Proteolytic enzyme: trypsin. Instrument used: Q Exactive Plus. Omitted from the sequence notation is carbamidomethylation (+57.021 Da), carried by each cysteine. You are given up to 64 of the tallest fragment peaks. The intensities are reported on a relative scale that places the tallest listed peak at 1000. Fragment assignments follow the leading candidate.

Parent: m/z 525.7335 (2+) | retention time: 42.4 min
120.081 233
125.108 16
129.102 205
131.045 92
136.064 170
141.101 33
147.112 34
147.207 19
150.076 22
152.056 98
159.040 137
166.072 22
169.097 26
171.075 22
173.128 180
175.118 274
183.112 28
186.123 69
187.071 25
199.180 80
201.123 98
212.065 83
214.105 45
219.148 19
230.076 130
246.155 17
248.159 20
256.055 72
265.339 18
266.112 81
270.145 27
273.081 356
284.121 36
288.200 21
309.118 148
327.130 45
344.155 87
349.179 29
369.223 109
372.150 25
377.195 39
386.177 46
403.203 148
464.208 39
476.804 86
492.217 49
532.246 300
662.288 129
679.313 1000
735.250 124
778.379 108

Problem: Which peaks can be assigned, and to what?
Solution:
m/z 175.118: y1
m/z 403.203: y3
m/z 532.246: y4
m/z 679.313: y5
m/z 778.379: y6
m/z 159.040: b1
m/z 273.081: b2
m/z 372.150: b3
m/z 386.177: y3-NH3
m/z 662.288: y5-NH3
m/z 256.055: b2-NH3
m/z 131.045: a1
m/z 344.155: a3
m/z 120.081: F immonium

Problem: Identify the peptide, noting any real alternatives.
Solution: [+43.0058]-DNVFENNR [85%] / another sequence or form [15%]

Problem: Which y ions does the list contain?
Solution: y1, y3, y4, y5 and y6.

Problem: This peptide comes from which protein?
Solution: MICAL-like protein 1 (MICALL1, Q8N3F8), residues 57 to 64.